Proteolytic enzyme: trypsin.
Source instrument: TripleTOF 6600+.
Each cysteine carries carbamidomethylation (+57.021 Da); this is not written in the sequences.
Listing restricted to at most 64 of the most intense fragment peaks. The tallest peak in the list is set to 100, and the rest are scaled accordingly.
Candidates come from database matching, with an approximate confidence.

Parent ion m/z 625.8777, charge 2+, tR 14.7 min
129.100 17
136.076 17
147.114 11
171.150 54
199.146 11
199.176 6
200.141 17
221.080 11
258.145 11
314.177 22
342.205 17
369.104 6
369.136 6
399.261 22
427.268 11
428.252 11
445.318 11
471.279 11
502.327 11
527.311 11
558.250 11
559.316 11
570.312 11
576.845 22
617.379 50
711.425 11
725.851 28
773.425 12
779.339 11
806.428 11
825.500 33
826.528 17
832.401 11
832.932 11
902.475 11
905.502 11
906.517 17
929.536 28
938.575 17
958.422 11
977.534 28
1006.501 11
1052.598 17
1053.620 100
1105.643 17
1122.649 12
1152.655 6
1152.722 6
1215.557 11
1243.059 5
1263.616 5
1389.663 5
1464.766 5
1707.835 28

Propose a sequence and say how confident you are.
VVDLLEHVAKK (prob. 98%)

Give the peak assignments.
147.11 [y_1], 171.15 [a_2], 199.15 [b_2], 314.18 [b_3], 445.32 [y_4], 617.38 [prec-NH3²⁺], 711.43 [y_6], 806.43 [b_7], 905.50 [b_8], 1052.60 [y_9]

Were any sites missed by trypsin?
Yes, 1: after K10.

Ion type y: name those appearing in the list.
y1, y4, y6 and y9.

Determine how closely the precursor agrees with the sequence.
The error is +1.1 ppm, given a calculated m/z of 625.8770.

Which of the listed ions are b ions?
b2, b3, b7 and b8.